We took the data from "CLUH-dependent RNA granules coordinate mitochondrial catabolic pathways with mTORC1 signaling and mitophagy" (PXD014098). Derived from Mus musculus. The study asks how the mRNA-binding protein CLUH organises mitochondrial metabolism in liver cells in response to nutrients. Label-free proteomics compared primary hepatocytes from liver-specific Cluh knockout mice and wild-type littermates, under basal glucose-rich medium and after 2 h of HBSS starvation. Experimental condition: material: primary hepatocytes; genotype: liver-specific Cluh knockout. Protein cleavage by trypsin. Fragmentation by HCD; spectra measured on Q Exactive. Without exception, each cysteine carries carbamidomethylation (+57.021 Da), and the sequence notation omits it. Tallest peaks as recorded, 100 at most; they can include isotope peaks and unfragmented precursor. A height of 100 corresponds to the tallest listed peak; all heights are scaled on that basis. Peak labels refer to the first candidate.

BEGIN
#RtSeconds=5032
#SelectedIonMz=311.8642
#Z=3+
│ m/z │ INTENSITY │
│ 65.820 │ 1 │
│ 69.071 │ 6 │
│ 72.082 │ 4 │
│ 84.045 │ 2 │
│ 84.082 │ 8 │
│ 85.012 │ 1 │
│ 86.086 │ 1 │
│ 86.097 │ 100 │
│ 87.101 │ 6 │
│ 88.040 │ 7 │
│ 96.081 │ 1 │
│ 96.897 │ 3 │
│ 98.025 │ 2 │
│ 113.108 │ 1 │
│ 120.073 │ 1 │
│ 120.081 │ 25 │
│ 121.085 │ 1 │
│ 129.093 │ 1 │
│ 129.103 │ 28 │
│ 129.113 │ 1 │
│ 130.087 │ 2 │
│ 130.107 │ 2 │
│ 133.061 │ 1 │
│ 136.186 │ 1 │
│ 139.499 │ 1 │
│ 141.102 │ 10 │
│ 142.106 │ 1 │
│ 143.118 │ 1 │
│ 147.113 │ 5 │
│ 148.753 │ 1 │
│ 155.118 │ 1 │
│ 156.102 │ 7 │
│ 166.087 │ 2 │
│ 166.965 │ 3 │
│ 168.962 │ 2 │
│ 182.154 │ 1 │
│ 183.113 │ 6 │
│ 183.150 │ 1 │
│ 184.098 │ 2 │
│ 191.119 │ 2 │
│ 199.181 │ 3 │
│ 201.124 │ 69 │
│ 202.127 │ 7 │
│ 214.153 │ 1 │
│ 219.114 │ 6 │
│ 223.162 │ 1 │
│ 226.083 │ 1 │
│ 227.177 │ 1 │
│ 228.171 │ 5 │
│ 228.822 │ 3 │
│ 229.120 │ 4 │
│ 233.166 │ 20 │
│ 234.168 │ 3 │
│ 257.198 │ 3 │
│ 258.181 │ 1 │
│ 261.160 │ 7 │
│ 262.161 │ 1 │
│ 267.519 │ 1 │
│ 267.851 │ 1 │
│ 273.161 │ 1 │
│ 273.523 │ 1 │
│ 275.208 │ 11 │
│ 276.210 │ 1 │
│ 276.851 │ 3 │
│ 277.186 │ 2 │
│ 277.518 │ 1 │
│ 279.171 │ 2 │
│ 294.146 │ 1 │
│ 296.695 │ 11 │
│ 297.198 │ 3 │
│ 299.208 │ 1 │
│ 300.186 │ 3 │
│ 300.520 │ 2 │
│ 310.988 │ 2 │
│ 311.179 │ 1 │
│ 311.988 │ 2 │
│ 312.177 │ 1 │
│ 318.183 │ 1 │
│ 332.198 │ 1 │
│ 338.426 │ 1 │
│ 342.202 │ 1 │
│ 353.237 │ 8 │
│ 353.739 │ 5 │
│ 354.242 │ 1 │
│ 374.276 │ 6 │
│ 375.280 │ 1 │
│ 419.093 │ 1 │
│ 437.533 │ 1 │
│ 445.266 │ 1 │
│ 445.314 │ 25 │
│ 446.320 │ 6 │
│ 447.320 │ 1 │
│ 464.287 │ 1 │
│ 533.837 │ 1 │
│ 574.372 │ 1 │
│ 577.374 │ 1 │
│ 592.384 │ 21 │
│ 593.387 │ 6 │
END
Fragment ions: immonium L/I 86.097 | a2 201.124 | y1-18 129.103 | y4 445.314 | immonium F 120.081 | y5 592.384 | IF-28 internal 233.166 | y5^2 296.695 | y2 275.208 | y6^2 353.237 | immonium K-17 84.082 | a1 88.040 | IF internal 261.160 | a2 M+1 202.127 | y4 M+1 446.320 | y5 M+1 593.387 | immonium L/I M+1 87.101 | y3 374.276 | FA internal 219.114 | y1 147.113 | y6^2 M+1 353.739 | VK internal 228.171 | b2 229.120 | immonium V 72.082 | y5^2 M+1 297.198 | IF-28 internal M+1 234.168 | II-28 internal 199.181 | y2-18 257.198 | y1-17 130.087 | FA-28 internal 191.119 | y1-18 M+1 130.107 | IFA internal 332.198 | immonium F M+1 121.085 | FAV internal 318.183 | y2 M+1 276.210 | y3 M+1 375.280 | y6^2 M+2 354.242 | y4 M+2 447.320 | y4^2 223.162 | IF internal M+1 262.161 | II internal 227.177 | y7^3 273.523 | y2-17 258.181 | AVK internal 299.208 | b3 342.202
Peptide: DIIFAVKK
P(correct): 99%
Monoisotopic mass: 932.5695 Da
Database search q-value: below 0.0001
Source protein: Pyruvate dehydrogenase E1 component subunit beta, mitochondrial (Pdhb, Q9D051)